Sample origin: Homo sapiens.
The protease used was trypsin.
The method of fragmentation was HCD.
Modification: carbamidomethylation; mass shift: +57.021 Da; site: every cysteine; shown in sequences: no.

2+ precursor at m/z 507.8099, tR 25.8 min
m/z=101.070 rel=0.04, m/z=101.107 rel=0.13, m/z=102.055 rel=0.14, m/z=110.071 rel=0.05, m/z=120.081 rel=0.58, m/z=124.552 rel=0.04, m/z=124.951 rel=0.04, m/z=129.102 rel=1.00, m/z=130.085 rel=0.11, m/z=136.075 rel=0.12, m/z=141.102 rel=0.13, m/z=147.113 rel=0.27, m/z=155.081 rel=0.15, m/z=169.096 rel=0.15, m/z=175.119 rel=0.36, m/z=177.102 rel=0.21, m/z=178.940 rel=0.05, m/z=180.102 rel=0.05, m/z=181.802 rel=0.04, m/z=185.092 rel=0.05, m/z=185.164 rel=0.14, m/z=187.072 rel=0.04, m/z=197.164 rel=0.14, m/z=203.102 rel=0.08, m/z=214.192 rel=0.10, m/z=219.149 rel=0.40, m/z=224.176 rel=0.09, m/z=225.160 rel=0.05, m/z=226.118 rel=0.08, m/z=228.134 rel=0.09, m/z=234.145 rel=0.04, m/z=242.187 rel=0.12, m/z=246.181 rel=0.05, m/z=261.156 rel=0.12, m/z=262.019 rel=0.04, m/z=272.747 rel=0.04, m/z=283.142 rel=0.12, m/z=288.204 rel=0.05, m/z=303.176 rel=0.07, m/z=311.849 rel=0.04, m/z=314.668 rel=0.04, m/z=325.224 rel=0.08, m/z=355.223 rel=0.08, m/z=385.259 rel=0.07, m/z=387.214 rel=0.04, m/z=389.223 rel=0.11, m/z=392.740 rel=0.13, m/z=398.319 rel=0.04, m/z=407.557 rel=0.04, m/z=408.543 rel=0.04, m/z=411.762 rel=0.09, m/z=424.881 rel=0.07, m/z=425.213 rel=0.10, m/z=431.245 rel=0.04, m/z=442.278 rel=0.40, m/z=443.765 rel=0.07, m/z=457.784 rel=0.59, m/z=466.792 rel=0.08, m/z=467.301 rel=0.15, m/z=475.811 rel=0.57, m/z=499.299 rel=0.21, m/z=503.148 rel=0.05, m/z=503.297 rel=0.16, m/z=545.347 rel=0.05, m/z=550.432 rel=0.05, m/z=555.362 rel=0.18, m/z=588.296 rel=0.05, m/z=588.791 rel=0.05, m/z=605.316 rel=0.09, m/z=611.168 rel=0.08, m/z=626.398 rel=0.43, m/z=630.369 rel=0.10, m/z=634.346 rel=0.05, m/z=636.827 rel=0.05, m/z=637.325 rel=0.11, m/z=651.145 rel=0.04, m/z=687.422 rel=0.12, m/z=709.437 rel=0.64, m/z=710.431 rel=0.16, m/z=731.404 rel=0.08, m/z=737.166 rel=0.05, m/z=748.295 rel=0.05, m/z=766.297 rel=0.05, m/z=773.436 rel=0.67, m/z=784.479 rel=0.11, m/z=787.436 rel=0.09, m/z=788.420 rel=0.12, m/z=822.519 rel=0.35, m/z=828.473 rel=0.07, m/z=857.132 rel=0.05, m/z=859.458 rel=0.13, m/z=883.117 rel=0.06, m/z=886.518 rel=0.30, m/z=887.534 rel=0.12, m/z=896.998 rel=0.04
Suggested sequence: KLM(ox)ALGPIR (secure, 99%)
Modifications: oxidation on M3
Explained intensity: 38%
Bond coverage: 8 of 8
Taxon: Homo sapiens
Observed mass: 1013.605 Da
Order not shown by the fragments: none
Fragment assignments: 101.107 (a1), 175.119 (y1), 214.192 (a2), 224.176 (b2-18), 225.160 (b2-17), 242.187 (b2), 288.204 (y2), 325.224 (b3-64), 385.259 (y3), 389.223 (b3), 411.762 (y8-64^2), 442.278 (y4), 443.765 (y8^2), 475.811 (prec-64^2), 499.299 (prec-17^2), 555.362 (y5), 626.398 (y6), 630.369 (b6), 709.437 (y7-64), 773.436 (y7), 822.519 (y8-64), 886.518 (y8)